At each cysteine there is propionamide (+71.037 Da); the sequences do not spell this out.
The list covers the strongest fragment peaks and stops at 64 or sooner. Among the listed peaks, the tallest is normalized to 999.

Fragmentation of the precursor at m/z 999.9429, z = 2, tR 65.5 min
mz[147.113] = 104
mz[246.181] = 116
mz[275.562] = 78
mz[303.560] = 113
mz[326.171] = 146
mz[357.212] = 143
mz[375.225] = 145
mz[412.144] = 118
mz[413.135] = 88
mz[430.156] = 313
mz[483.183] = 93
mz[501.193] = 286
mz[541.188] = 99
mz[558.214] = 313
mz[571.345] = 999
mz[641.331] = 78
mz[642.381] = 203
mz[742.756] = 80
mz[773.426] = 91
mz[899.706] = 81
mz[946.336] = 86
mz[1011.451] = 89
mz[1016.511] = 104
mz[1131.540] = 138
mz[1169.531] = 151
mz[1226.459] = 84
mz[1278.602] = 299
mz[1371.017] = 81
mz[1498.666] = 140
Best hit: [Formyl]-TANDAGYFDNEMAPVEVK
Posterior probability: 0.70
Identified fragments:
147.113	y1+
246.181	y2+
326.171	PVE internal
357.212	y3-H2O+
375.225	y3+
412.144	b4-H2O+
430.156	b4+
483.183	b5-H2O+
501.193	b5+
541.188	b6-NH3+
558.214	b6+
571.345	y5+
642.381	y6+
773.426	y7+
1016.511	y9+
1131.540	y10+
1226.459	b11+
1278.602	y11+

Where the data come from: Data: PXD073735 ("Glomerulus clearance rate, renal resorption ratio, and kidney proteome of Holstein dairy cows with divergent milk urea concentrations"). Origin (species): Bos taurus. The proteins underwent trypsin digestion. Which instrument? Q Exactive HF.